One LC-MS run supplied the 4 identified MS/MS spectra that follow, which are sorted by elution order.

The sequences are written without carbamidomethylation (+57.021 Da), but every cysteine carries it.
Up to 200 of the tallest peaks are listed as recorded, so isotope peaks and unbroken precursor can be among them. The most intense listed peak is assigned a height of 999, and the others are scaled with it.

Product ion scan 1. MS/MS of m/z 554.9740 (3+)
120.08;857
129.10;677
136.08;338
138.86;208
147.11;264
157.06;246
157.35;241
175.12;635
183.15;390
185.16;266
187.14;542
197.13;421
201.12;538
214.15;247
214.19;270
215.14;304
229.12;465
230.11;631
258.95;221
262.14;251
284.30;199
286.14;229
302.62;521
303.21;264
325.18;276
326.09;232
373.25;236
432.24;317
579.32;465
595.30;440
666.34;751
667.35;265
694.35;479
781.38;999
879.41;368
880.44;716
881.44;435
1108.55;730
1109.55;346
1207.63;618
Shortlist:
1) ITQIVEVVSDFEKR | 0.99
Molecular formula: C74H123N19O24
Theoretical neutral mass: 1661.8988 Da
Protein: RNA helicase (ASPBRDRAFT_117368, A0A1L9UXX7)
Measured neutral mass: 1661.900 Da
Assignments: y1 = 175.12; y2 = 303.21; y4 = 579.32; y5 = 694.35; y6 = 781.38; y7 = 880.44; y9 = 1108.55; y10 = 1207.63; b2 = 215.14; y10-18^2 = 595.30; b2-18 = 197.13; b3-18 = 325.18; a2 = 187.14; int. VE-28 = 201.12; int. VE = 229.12; int. TQ = 230.11; imm. F = 120.08; y7+i = 881.44; y9+i = 1109.55

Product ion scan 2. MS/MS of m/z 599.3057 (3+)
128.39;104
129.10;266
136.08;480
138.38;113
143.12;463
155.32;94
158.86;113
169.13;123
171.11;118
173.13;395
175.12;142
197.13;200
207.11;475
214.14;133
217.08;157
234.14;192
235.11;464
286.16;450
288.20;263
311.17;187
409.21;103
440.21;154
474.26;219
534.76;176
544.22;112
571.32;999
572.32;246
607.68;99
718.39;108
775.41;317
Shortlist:
1) AYLPVNESFGFPGELR | 0.90
Molecular formula: C84H122N20O24
Theoretical neutral mass: 1794.8941 Da
Protein: Elongation factor 2 (ASPBRDRAFT_400991, A0A1L9UWY7)
Measured neutral mass: 1794.895 Da
Assignments: y1 = 175.12; y2 = 288.20; y4 = 474.26; y5 = 571.32; y5^2 = 286.16; y6 = 718.39; y7 = 775.41; b2 = 235.11; a2 = 207.11; int. PV-28 = 169.13; int. PV = 197.13; int. ES = 217.08; int. PVN = 311.17; int. PVNE = 440.21; imm. Y = 136.08; y5+i = 572.32

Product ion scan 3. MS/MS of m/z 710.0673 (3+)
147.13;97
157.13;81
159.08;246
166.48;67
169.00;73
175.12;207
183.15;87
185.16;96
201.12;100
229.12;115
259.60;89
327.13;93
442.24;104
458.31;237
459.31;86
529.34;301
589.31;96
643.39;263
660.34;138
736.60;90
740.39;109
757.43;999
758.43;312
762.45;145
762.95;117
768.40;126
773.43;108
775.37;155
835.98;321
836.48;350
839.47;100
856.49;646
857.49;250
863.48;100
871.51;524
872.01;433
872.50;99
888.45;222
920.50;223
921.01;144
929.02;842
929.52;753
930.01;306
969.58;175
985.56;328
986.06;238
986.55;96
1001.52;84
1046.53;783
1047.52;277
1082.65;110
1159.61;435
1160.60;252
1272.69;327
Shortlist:
1) SAIDAFGRIDILVNNAGILR | 0.99
Molecular formula: C94H158N28O28
Theoretical neutral mass: 2127.1800 Da
Protein: Peroxisomal hydratase-dehydrogenase-epimerase (ASPBRDRAFT_36029, A0A1L9UYQ0)
Measured neutral mass: 2127.180 Da
Assignments: y1 = 175.12; y4 = 458.31; y5 = 529.34; y6 = 643.39; y7 = 757.43; y8 = 856.49; y9 = 969.58; y10 = 1082.65; y14^2 = 762.45; y15^2 = 835.98; y16^2 = 871.51; y17^2 = 929.02; y18^2 = 985.56; b2 = 159.08; b10 = 1046.53; b11 = 1159.61; b12 = 1272.69; y7-17 = 740.39; y8-17 = 839.47; y17-17^2 = 920.50; int. ID-28 = 201.12; int. ID = 229.12; int. GRID = 442.24; y4+i = 459.31; y7+i = 758.43; y14^2+i = 762.95; y15^2+i = 836.48; y8+i = 857.49; y16^2+i = 872.01; y17-17^2+i = 921.01; y17^2+i = 929.52; y18^2+i = 986.06; y18^2+2i = 986.55; b10+i = 1047.52

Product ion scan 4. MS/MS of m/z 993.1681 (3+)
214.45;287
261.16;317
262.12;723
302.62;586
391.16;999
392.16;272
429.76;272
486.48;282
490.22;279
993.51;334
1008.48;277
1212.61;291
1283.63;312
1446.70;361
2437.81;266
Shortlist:
1) NFEVLFLVDPIDEYAFTQLKEFDGK | 0.90
Molecular formula: C141H205N29O42
Theoretical neutral mass: 2976.4797 Da
Protein: Histidine kinase/HSP90-like ATPase domain-containing protein (ASPBRDRAFT_131464, A0A1L9UCE4)
Measured neutral mass: 2976.482 Da
Assignments: y10 = 1212.61; y11 = 1283.63; y12 = 1446.70; y17^2 = 1008.48; b2 = 262.12; b3 = 391.16; b4 = 490.22; b3+i = 392.16

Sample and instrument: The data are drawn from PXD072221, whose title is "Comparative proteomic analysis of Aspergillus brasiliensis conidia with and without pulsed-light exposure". Material from Aspergillus brasiliensis CBS 101740 was analysed. Sample details: strain: CBS 101740; material: conidia; treatment: untreated control; dose: 0 J/cm2. Enzyme: trypsin. For these measurements the instrument was Q Exactive HF.